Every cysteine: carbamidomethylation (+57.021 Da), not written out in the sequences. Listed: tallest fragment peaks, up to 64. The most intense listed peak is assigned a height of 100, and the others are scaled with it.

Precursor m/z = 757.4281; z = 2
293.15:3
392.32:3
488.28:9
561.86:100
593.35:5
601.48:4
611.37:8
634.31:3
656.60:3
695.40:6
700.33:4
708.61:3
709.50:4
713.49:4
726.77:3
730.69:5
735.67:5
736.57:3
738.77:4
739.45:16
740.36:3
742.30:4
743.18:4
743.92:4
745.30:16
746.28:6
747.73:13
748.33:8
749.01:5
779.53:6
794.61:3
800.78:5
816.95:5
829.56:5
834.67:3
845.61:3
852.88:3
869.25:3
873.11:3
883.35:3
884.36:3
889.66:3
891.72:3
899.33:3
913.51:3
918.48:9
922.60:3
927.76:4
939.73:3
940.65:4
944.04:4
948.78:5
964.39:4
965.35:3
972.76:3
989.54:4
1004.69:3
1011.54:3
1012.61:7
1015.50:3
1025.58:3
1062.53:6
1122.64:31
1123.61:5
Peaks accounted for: 601.48 -> y5; 829.56 -> y7; 1122.64 -> y10; 561.86 -> y10++; 293.15 -> b2; 392.32 -> b3; 913.51 -> b8
Call: EYVPPVEVEVLIK 99%
PTMs: none; Formula: C72H116N14O21; Theoretical neutral mass: 1512.8439 Da; Error: -1.5 ppm; Bonds covered: 4 of 12; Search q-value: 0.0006; Taxon: Magallana gigas; Measured neutral mass: 1512.842 Da

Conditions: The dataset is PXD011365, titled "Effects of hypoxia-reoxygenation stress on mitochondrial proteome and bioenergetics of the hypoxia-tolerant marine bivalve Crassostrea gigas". Origin (species): Magallana gigas. Recorded for this sample: material: gill mitochondria; extract: phosphoprotein-enriched mitochondrial proteins. The protease used was trypsin. Fragment m/z values are accurate only to about 0.5.